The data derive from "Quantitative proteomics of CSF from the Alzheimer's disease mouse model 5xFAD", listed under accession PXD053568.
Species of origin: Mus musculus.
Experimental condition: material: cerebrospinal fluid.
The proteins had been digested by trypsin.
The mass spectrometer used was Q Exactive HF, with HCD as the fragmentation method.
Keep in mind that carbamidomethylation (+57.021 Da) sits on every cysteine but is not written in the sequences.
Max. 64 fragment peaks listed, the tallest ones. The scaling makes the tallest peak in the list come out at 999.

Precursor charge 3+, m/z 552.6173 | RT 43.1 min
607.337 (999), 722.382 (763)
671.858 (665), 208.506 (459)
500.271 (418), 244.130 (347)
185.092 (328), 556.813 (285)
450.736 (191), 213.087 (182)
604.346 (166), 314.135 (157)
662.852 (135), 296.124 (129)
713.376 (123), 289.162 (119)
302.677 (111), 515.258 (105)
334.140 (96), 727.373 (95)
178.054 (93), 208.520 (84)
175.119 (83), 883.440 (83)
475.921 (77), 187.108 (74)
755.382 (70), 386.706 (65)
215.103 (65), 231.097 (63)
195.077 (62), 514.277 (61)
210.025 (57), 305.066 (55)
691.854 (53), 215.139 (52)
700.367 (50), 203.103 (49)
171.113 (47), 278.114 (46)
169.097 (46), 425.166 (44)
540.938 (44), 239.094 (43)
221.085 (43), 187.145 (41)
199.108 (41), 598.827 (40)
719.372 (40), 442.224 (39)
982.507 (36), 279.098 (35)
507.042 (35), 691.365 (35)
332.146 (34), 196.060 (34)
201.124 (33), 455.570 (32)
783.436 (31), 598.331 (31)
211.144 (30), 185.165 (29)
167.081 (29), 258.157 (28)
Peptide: DPTETLVQTRPEGGR
P(correct): 99%
Formula: C68H114N22O26
Matched intensity: 69%
Bonds covered: 11 of 14
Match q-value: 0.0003
Protein: RIKEN cDNA D430041D05 gene (D430041D05Rik, A0A2R8VKG2)
Annotation: 175.12: y1 | 289.16: y3 | 515.26: y5 | 386.71: y7^2 | 450.74: y8^2 | 500.27: y9^2 | 556.81: y10^2 | 607.34: y11^2 | 671.86: y12^2 | 722.38: y13^2 | 514.28: y14^3 | 213.09: b2 | 314.14: b3 | 755.38: y7-NH3 | 883.44: y8-NH3 | 442.22: y8-NH3^2 | 982.51: y9-NH3 | 598.33: y11-H2O^2 | 598.83: y11-NH3^2 | 662.85: y12-H2O^2 | 713.38: y13-H2O^2 | 195.08: b2-H2O | 296.12: b3-H2O | 425.17: b4-H2O | 185.09: a2 | 171.11: internal PT-CO | 187.15: internal TL-CO | 199.11: internal PT | 203.10: internal TE-CO | 215.14: internal TL | 231.10: internal TE | 258.16: internal TR | 332.15: internal TET